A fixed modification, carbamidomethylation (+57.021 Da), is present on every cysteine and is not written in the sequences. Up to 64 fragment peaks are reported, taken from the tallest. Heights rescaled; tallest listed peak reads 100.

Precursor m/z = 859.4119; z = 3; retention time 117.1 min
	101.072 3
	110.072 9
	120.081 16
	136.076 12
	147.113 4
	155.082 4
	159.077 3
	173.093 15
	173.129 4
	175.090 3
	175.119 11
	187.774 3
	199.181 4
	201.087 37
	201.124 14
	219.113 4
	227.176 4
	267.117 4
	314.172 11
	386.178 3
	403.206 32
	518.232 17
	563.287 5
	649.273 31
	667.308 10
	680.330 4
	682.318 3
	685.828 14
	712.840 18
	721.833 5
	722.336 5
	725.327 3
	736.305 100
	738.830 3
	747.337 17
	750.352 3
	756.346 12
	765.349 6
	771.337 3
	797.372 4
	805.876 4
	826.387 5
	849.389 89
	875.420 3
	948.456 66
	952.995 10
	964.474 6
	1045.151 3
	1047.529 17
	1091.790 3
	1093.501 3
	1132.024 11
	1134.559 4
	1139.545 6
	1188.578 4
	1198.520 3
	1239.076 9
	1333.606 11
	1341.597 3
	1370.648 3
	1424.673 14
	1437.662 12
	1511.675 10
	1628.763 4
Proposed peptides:
* AELSQMQTHISDTSVVLSMDNNR [99%]
Calculated monoisotopic mass: 2575.2007 Da
Precursor mass error: +5.1 ppm
Bonds covered: 12 of 22
Neutral mass: 2575.214 Da
Fragment assignments:
Imm-Q 101.072
Imm-H 110.072
a2 173.093
internal-LS-CO 173.129
y1 175.119
b2 201.087
internal-LS 201.124
b3 314.172
y3-NH3 386.178
y3 403.206
y4 518.232
y5 649.273
y12-NH3++ 667.308
b13++ 721.833
b13++ iso1 722.336
y6 736.305
b14-H2O++ 756.346
b14++ 765.349
b7-NH3 771.337
b15-H2O++ 805.876
y7 849.389
y8 948.456
b18++ 964.474
y9 1047.529
y20++ 1132.024
y10 1134.559
b10 1139.545
y21++ 1188.578
y12-NH3 1333.606
y13 1437.662
b14-H2O 1511.675
b15 1628.763

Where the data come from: The sample was prepared from Homo sapiens. Sample details: material: stimulated saliva; extract: LysC and trypsin digest; method: nano-LC C18 reversed phase, Q Exactive HF, top12 DDA HCD. Fragmentation technique: HCD.